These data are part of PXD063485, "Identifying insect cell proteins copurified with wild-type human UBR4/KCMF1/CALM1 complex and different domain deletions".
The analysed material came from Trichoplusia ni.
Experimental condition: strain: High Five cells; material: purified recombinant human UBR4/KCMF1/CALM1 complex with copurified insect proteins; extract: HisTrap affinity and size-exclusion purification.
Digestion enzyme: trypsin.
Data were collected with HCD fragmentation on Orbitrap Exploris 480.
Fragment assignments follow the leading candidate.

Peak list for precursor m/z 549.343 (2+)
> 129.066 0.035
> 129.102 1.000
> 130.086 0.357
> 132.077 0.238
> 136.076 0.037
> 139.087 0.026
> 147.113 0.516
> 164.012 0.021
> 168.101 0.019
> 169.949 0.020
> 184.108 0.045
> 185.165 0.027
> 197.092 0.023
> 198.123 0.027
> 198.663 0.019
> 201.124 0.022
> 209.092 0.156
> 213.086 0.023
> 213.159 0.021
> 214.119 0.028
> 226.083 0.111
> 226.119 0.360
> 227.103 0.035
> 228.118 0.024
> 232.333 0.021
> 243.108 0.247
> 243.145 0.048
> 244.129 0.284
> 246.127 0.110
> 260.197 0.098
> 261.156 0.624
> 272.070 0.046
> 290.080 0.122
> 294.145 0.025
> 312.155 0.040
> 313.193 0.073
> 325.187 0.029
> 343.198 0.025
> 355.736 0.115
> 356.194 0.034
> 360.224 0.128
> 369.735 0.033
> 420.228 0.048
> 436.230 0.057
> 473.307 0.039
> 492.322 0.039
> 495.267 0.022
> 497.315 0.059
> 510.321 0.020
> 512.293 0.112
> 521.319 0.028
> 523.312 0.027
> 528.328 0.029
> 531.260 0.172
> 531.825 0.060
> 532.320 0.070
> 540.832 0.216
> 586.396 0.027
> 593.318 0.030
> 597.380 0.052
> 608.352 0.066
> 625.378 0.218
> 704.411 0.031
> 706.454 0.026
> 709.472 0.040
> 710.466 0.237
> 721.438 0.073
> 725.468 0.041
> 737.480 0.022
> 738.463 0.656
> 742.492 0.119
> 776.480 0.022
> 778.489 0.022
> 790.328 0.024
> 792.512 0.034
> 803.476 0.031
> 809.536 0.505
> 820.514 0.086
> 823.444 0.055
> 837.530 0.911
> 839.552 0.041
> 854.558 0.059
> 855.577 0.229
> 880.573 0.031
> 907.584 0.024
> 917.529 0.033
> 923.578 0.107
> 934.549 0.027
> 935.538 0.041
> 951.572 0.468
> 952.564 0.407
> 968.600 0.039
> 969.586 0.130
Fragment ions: 147.113 -> y1 | 261.156 -> y2 | 360.224 -> y3 | 473.307 -> y4 | 586.396 -> y5 | 742.492 -> y6 | 855.577 -> y7 | 492.322 -> y8^2 | 243.108 -> b2 | 356.194 -> b3 | 512.293 -> b4 | 625.378 -> b5 | 313.193 -> b5^2 | 738.463 -> b6 | 369.735 -> b6^2 | 837.530 -> b7 | 951.572 -> b8 | 129.102 -> y1-H2O | 130.086 -> y1-NH3 | 243.145 -> y2-H2O | 244.129 -> y2-NH3 | 343.198 -> y3-NH3 | 725.468 -> y6-NH3 | 226.083 -> b2-NH3 | 495.267 -> b4-NH3 | 608.352 -> b5-NH3 | 721.438 -> b6-NH3 | 934.549 -> b8-NH3 | 597.380 -> a5 | 710.466 -> a6 | 809.536 -> a7 | 923.578 -> a8 | 540.832 -> p-NH3^2 | 185.165 -> int(LV-CO) | 213.159 -> int(LV) | 214.119 -> int(VN)
Rank 1: NQIRLLVNK (prob. 99%)
Calculated monoisotopic mass: 1096.6717 Da
Share of listed intensity explained: 69%
Bond coverage: 8 of 8
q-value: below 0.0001
Organism: Trichoplusia ni
Order not shown by the fragments: none